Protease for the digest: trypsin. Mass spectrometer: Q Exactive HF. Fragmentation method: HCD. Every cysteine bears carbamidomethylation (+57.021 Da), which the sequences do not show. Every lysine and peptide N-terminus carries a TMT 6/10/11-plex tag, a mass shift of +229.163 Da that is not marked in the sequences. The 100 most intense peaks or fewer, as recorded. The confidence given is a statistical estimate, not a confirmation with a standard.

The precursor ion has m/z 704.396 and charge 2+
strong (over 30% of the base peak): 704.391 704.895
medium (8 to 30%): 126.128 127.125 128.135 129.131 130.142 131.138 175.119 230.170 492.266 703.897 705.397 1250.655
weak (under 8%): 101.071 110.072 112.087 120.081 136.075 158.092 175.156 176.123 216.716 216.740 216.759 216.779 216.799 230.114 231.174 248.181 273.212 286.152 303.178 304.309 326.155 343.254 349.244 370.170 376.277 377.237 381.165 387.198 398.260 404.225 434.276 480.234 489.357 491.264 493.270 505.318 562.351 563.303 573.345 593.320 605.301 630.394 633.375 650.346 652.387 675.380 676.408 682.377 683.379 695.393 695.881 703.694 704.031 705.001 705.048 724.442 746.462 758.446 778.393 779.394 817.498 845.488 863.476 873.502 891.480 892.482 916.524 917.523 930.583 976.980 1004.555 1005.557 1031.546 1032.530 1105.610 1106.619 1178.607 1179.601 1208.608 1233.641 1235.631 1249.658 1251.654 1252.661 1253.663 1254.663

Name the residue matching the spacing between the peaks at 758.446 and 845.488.
For a gap of 87.042, the match is serine (S), with residue mass 87.032.

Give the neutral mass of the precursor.
1406.777 Da, which is the difference m/z − 1.00728 multiplied by 2.

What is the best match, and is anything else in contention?
FN[Deamidated]ASQLITQR (0.99)

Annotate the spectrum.
y_1+ 175.119
y_2+ 303.178
y_3+ 404.225
y_5+ 630.394
y_6+ 758.446
y_7+ 845.488
y_8+ 916.524
y_9+ 1031.546
b_1+ 377.237
b_2+ 492.266
b_3+ 563.303
b_5+ 778.393
b_6+ 891.480
b_7+ 1004.555
b_8+ 1105.610
y_1-NH3+ 158.092
y_2-NH3+ 286.152
y_3-NH3+ 387.198
a_1+ 349.244
p-H2O++ 695.393
p-NH3++ 695.881
p++ 704.391
imm(Q) 101.071
imm(R-NH3) 112.087
imm(F) 120.081
intact tag 230.170
tag reporter 126.128
tag reporter 127.125
tag reporter 128.135
tag reporter 129.131
tag reporter 130.142
tag reporter 131.138
y_1+ iso1 176.123
intact tag iso1 231.174
b_2+ iso1 493.270
p++ iso1 704.895
p++ iso2 705.397
b_5+ iso1 779.394
b_6+ iso1 892.482
y_8+ iso1 917.523
b_7+ iso1 1005.557
b_8+ iso1 1106.619

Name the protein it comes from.
Prohibitin-2 (Phb2, Q5XIH7), residues 148 to 157.

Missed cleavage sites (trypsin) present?
It has none.

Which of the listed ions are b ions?
b1, b2, b3, b5, b6, b7 and b8.

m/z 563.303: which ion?
The peak at m/z 563.303 is assigned to b_3+, which represents the first 3 residues (FNA), charge 1+.